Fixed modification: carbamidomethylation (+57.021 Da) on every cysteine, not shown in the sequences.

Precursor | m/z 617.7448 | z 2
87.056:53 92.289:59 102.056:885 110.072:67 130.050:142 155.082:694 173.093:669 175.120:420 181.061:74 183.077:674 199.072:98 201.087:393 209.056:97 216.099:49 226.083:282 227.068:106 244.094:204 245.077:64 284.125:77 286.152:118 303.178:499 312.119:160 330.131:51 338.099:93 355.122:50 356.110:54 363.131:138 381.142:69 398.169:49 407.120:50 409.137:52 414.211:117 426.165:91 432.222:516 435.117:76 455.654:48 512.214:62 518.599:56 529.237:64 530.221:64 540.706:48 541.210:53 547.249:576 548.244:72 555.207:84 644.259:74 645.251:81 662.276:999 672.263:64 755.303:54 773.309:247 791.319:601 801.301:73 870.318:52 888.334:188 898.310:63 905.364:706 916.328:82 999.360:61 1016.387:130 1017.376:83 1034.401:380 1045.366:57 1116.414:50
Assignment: EAENEDDEQR
ID confidence: very high, 99%
Formula: C46H71N15O25 | Calculated monoisotopic mass: 1233.4746 Da | Matched intensity: 77% | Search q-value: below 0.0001 | Species: Gibberella zeae | Measured neutral mass: 1233.475 Da
What each peak is: y1 at 175.120, y2 at 303.178, y3 at 432.222, y4 at 547.249, y5 at 662.276, y6 at 791.319, y7 at 905.364, y8 at 1034.401, b2 at 201.087, b3 at 330.131, y2-17 at 286.152, y3-18 at 414.211, y4-18 at 529.237, y4-17 at 530.221, y5-17 at 645.251, y6-18 at 773.309, y7-17 at 888.334, y8-18 at 1016.387, y8-17 at 1017.376, b2-18 at 183.077, b3-18 at 312.119, b4-18 at 426.165, b5-18 at 555.207, a1 at 102.056, a2 at 173.093, EN-28 internal at 216.099, EN-18 internal at 226.083, ED-18 internal at 227.068, EN internal at 244.094, ED internal at 245.077, imm N at 87.056

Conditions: The sample comes from Fusarium graminearum. The sample: extract: stress granule-enriched fraction. The digestion used trypsin. MS/MS acquired on Q Exactive.